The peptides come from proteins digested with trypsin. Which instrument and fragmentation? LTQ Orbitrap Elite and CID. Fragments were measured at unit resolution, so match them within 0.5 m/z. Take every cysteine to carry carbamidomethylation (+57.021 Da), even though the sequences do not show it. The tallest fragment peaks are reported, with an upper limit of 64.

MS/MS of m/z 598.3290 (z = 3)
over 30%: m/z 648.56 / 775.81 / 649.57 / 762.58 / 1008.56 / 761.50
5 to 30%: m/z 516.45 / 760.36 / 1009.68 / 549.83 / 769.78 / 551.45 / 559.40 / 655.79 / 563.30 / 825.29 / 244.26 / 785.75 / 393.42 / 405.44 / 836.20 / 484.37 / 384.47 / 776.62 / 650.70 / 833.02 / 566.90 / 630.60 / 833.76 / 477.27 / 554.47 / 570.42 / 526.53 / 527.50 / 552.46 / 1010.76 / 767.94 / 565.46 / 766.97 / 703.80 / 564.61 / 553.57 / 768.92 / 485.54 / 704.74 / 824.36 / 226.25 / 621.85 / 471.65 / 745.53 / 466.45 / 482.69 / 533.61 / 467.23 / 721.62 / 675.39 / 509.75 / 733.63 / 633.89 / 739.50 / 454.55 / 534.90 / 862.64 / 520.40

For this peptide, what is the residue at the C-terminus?
Lysine, i.e. K.

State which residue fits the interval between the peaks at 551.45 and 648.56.
Gap of 97.11 observed, consistent with residue mass 97.05 for proline (P).

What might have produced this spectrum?
KQQVYDVFHPPPLPK, 99%

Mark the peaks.
y2-H2O: 226.25
y2: 244.26
y7++: 393.42
b4: 484.37
y9++: 516.45
y5: 551.45
b10++: 621.85
y6: 648.56
b6: 762.58
b13++: 775.81
y14++: 833.02
b8: 1008.56
b8 M+1: 1009.68

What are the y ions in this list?
y2, y5, y6, y7, y9 and y14.